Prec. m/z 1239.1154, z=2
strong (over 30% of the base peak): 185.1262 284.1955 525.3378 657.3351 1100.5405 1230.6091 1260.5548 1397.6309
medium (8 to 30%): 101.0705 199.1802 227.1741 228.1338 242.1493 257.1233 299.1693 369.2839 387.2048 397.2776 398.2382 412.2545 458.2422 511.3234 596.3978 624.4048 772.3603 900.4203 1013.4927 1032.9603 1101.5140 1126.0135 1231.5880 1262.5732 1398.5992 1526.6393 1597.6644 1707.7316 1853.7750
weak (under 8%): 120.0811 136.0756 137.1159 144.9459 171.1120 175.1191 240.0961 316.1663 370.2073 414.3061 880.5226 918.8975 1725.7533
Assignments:
mz,ion
657.3351,y6
284.1955,b3
1397.6309,y12
185.1262,y1
1230.6091,precursor-NH3²⁺
1100.5405,y10
1260.5548,y11
525.3378,b5
1126.0135,y20²⁺
299.1693,int GLQ
624.4048,b6
900.4203,y8
227.1741,b2
458.2422,y4
412.2545,int LGLQ
199.1802,a2
397.2776,b4
101.0705,immonium Q
387.2048,y3
369.2839,a4
772.3603,y7
1707.7316,y15-H2O
1013.4927,y9
398.2382,int GLQV
242.1493,int LQ
228.1338,int QV
257.1233,int QQ
880.5226,b8
1725.7533,y15
171.1120,int LG
316.1663,y2
918.8975,y16-NH3²⁺
Possible peptides: {"ILGLQVQQAEHC(+57.02)SIQDAQAAMR(+10.01)": "99%"}
Modified residues: carbamidomethylation on C12 and a heavy SILAC label on R22
Calculated mass: 2476.2190 Da
Explained intensity: 79%
Bonds covered: 18 of 21
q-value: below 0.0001
From protein: RNA exonuclease 4 (REXO4, Q9GZR2)
Location: 371-392
Protein's organism: Homo sapiens
Precursor neutral mass: 2476.216 Da
Order taken from the database: A9-E10, A17-Q18

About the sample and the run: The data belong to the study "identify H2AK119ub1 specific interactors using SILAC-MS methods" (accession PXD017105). The sample was prepared from Homo sapiens. Sample details: strain: HEK293T; material: nuclear extract pull-down; extract: mononucleosome pull-down, in-gel digest; bait: H2AK119ub1 mononucleosome and unmodified H2A mononucleosome mixed. Proteolysis was carried out with trypsin. Data were collected with HCD fragmentation on Q Exactive.